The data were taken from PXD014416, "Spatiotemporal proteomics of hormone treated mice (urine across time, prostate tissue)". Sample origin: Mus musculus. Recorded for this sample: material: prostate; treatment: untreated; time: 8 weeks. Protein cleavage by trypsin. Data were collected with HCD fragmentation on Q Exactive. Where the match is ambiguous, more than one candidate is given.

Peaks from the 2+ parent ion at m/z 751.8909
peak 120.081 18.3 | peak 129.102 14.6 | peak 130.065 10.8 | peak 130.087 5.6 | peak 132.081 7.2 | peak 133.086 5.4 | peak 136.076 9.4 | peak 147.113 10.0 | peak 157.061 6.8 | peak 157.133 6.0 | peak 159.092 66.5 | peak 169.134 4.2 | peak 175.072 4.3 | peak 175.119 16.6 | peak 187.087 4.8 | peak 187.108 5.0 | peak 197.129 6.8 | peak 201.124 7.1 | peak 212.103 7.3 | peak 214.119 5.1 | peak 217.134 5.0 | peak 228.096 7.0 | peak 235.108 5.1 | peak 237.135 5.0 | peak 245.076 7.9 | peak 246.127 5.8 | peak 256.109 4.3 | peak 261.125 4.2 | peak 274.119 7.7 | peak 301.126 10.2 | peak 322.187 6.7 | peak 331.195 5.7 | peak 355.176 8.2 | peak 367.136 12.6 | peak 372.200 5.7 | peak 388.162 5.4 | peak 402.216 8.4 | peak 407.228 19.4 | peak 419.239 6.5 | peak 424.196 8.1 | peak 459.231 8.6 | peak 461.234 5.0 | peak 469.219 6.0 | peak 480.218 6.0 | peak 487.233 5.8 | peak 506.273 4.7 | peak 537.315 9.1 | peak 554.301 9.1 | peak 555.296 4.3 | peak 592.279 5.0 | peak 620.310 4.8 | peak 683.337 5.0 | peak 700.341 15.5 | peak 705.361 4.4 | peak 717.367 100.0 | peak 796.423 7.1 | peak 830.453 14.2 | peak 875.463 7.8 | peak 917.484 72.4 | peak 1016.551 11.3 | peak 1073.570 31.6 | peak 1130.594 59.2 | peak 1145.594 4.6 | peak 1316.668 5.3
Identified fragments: 120.081 is immonium F; 159.092 is immonium W; 175.119 is y1; 187.108 is b2; 201.124 is internal SI; 212.103 is internal PN; 214.119 is internal GGV; 256.109 is internal SW-H2O; 274.119 is internal SW; 322.187 is y2; 355.176 is b3-H2O; 388.162 is internal SWGG; 402.216 is y3-NH3; 419.239 is y3; 459.231 is a5; 469.219 is b5-H2O; 487.233 is b5; 506.273 is y4; 620.310 is y5; 700.341 is y6-NH3; 717.367 is y6; 830.453 is y7; 917.484 is y8; 1016.551 is y9; 1073.570 is y10; 1130.594 is y11; 1316.668 is y12
Peptide matches:
* VSWGGVSIPNSPFR: very strong, 99%
PTMs: none
Elemental formula: C69H103N19O19
Precursor mass error: -0.3 ppm
Explained intensity: 66%
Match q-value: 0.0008
From protein: Filamin-A (Flna, Q8BTM8)
Position in protein: 747-760
Species: Mus musculus
Measured neutral mass: 1501.767 Da
Termini: one end was not made by the enzyme
Residues whose order the peaks leave open: V1-S2